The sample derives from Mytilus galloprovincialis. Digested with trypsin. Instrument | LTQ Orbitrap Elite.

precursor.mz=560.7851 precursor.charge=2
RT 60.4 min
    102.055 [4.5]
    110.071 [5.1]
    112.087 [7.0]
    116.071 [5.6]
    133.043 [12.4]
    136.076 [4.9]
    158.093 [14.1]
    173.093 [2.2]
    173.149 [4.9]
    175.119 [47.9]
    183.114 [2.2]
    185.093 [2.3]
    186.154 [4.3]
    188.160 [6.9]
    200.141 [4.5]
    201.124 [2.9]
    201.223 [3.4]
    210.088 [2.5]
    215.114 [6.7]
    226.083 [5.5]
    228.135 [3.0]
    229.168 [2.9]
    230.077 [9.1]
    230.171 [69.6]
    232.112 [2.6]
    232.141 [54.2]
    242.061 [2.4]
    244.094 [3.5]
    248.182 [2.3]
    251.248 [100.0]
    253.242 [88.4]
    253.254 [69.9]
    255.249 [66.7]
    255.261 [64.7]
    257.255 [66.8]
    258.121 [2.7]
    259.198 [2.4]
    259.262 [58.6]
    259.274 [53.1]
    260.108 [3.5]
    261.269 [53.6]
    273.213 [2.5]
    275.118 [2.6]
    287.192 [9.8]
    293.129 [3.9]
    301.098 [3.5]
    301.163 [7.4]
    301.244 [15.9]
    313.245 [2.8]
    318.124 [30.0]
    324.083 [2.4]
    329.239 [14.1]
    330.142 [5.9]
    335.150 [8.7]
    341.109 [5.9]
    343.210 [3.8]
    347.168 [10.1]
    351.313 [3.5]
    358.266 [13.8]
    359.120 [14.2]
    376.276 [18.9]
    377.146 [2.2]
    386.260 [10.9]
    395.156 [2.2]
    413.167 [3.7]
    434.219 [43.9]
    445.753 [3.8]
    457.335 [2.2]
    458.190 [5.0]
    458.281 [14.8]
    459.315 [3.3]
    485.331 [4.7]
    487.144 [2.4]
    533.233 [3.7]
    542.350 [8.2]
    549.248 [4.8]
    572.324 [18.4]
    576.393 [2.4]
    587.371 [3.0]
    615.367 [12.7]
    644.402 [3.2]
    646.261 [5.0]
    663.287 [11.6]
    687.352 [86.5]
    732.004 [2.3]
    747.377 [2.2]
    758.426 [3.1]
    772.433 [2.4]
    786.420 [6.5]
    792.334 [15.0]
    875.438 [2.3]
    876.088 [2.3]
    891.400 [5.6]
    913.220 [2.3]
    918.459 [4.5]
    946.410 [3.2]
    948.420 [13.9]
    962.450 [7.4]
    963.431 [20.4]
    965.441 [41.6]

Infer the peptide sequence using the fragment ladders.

The 2+ precursor ion, m/z 560.7851, has neutral mass 1119.556 Da.

Start at 19.018 (water plus a proton) and follow the y series from the C-terminus:
y1 175.119: +156.101 = R
y2 335.150: +160.031 = C(+57.02)
y3 434.219: +99.069 = V
y4 549.248: +115.029 = D
y5 663.287: +114.039 = N
y6 792.334: +129.047 = E
Going from the last y ion to the whole peptide (MH+): 328.23 = V with the terminal +229.16

Beginning at a proton (1.007), read the b ions from the N-terminus:
b1 329.239: +328.232 = V with the terminal +229.16
b2 458.281: +129.042 = E
b3 572.324: +114.043 = N
b4 687.352: +115.028 = D
b5 786.420: +99.068 = V
Step from the last b ion to MH+ less water: 316.13 = a gap that may be C(+57.02) + R (this step gives no order)

matched_peptide = (tmt)-VENDVC(cam)R; calculated_mass = 1119.555 Da.

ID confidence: 99%
Interpreted peaks: [(687.352, "b4"), (230.171, "intact tag"), (175.119, "y1"), (434.219, "y3"), (318.124, "y2-NH3"), (572.324, "b3"), (301.244, "a1"), (792.334, "y6"), (458.281, "b2"), (359.120, "int(END)"), (158.093, "y1-NH3"), (329.239, "b1"), (133.043, "imm(C(cam))"), (663.287, "y5"), (335.150, "y2"), (112.087, "imm(R-NH3)"), (786.420, "b5"), (341.109, "int(END-H2O)"), (646.261, "y5-NH3"), (458.190, "int(ENDV)"), (549.248, "y4"), (102.055, "imm(E)"), (758.426, "a5")]